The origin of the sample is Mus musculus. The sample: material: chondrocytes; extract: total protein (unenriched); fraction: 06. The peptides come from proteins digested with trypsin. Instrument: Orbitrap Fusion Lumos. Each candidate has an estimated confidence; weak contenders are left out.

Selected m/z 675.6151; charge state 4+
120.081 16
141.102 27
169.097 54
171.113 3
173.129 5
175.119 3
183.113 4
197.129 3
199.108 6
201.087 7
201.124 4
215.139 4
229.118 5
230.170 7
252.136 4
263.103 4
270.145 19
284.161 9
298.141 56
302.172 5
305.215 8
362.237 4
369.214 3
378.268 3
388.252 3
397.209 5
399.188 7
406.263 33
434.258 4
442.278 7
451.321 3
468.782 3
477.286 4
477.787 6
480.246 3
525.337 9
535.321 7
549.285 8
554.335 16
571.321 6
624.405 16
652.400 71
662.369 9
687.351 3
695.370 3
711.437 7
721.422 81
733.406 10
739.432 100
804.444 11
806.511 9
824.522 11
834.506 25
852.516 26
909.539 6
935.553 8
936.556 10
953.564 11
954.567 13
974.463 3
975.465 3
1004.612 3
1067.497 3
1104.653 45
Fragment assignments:
| m/z | ion |
|---|---|
| 120.081 | imm(F) |
| 175.119 | y1 |
| 252.136 | y4++ |
| 305.215 | intact tag |
| 406.263 | a1 |
| 434.258 | b1 |
| 549.285 | b2 |
| 662.369 | b3 |
| 733.406 | b4 |
| 804.444 | b5 |
Peptide candidates:
#1 [+304.2071]-EDLAAFVEELDK[+304.2071]VEAQER [90%]
Monoisotopic mass: 2698.4311 Da; Matched intensity: 12%; From protein: DNA topoisomerase 2-beta (Top2b, Q64511); Location: 1175-1192; Organism: Mus musculus; Precursor neutral mass: 2698.431 Da; Order not fixed by the main ion series: F6-E14, A15-E17